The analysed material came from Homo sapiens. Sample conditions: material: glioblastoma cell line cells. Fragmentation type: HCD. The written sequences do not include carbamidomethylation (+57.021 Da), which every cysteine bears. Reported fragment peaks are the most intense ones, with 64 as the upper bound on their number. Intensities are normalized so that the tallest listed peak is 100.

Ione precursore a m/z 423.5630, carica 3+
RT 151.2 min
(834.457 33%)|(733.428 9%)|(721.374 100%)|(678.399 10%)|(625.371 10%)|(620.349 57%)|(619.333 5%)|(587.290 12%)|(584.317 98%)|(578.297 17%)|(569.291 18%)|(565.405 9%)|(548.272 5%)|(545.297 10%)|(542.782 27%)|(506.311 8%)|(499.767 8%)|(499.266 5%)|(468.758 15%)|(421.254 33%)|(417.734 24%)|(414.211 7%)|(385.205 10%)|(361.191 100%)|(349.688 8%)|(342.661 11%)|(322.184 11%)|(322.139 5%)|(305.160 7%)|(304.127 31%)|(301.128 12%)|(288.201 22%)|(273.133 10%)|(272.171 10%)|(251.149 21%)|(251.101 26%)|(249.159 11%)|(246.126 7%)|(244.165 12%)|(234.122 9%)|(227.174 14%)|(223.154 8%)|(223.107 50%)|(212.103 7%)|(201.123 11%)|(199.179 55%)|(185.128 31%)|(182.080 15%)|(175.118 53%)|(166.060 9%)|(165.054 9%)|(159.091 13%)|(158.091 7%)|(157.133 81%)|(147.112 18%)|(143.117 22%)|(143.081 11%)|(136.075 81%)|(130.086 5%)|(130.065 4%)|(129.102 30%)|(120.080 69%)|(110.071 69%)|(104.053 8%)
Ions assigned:
110.071  immonium H
120.080  immonium F
136.075  immonium Y
157.133  a2
158.091  y1-NH3
175.118  y1
185.128  b2
223.107  internal SY-CO
223.154  internal IH-CO
244.165  a3
251.101  internal SY
251.149  internal IH
273.133  internal HY-CO
301.128  internal HY
304.127  internal ASY-H2O
305.160  y2-NH3
322.139  internal ASY
322.184  y2
361.191  y5(2+)
414.211  internal YIH
417.734  y6(2+)
421.254  y3
499.266  y7(2+)
542.782  y8(2+)
569.291  y9-H2O(2+)
578.297  y9(2+)
584.317  y4
721.374  y5
834.457  y6
Candidate peptides: {"LASYIHYVFR": "99%"}
Modified residues: none
Formula: C62H89N15O14
Monoisotopic mass: 1267.6713 Da
Matched intensity: 69%
Protein match: Dedicator of cytokinesis protein 7 (DOCK7, Q96N67)
Protein positions: 845-854
Organism: Homo sapiens